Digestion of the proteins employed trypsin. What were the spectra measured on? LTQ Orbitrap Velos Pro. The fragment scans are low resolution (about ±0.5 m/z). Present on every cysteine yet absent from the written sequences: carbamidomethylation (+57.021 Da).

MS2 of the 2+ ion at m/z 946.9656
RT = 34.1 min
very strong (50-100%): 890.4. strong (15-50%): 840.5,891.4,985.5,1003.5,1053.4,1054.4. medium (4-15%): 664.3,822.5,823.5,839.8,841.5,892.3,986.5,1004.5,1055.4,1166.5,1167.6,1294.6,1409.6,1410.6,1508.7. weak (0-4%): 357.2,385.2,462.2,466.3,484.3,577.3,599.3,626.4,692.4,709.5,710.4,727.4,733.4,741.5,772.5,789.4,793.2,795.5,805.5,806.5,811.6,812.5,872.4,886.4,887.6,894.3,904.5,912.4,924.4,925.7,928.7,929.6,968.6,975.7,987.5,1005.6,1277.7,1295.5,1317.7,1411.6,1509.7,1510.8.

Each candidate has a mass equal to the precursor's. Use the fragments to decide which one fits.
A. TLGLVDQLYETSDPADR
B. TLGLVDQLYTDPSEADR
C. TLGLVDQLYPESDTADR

Best fit: C
Ion types: b and y; matched: 14 for A, 16 for B and 18 for C.

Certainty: confident, 99%
Identified fragments: 385.2 (b4), 462.2 (y4), 484.3 (b5), 577.3 (y5), 599.3 (b6), 664.3 (y6), 709.5 (b7-18), 727.4 (b7), 822.5 (b8-18), 839.8 (y15(2+)), 840.5 (b8), 841.5 (b8+i), 872.4 (y8-18), 890.4 (y8), 891.4 (y8+i), 985.5 (b9-18), 1003.5 (b9), 1004.5 (b9+i), 1053.4 (y9), 1054.4 (y9+i), 1166.5 (y10), 1167.6 (y10+i), 1294.6 (y11), 1295.5 (y11+i), 1409.6 (y12), 1410.6 (y12+i), 1508.7 (y13), 1509.7 (y13+i)